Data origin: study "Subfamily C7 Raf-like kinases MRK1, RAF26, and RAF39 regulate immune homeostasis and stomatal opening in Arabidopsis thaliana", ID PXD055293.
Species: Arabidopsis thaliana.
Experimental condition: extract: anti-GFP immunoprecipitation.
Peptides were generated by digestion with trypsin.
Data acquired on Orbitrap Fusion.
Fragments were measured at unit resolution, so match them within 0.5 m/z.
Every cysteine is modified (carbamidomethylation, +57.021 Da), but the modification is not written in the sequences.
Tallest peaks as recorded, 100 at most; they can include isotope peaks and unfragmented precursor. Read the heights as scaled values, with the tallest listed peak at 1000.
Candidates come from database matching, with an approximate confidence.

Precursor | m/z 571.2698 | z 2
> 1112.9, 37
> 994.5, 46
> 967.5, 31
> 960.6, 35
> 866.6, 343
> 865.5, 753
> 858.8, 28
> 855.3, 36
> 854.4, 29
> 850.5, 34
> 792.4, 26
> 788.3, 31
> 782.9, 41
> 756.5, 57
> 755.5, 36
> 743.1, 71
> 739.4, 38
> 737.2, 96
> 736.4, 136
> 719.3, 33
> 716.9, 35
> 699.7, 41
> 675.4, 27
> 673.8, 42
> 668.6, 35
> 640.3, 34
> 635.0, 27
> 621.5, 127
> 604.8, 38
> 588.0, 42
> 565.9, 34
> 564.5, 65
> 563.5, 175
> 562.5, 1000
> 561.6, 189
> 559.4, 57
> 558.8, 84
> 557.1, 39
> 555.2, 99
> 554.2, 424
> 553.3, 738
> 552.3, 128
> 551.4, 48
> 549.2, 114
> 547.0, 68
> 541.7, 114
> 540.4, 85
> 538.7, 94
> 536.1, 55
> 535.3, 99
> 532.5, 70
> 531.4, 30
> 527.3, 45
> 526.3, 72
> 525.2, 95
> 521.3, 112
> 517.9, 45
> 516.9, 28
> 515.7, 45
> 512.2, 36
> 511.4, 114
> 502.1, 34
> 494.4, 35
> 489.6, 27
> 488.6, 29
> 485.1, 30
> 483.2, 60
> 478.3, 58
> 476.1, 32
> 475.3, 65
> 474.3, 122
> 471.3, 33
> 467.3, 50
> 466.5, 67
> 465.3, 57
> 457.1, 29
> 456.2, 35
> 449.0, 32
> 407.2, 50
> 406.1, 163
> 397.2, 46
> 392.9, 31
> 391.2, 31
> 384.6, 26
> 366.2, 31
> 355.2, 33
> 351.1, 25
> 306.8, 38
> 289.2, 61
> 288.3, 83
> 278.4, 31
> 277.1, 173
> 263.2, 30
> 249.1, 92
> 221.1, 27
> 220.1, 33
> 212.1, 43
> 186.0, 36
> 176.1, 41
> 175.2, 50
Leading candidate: FEEDFWIR
Posterior probability: 0.99
Calculated mass: 1140.5240 Da | Mass error: +0.9 ppm
Ions assigned: 175.2 (y1), 249.1 (a2), 277.1 (b2), 288.3 (y2), 406.1 (b3), 407.2 (b3 13C), 474.3 (y3), 521.3 (b4), 562.5 (precursor-H2O^2), 621.5 (y4), 736.4 (y5), 854.4 (b6), 865.5 (y6), 866.6 (y6 13C), 967.5 (b7), 994.5 (y7)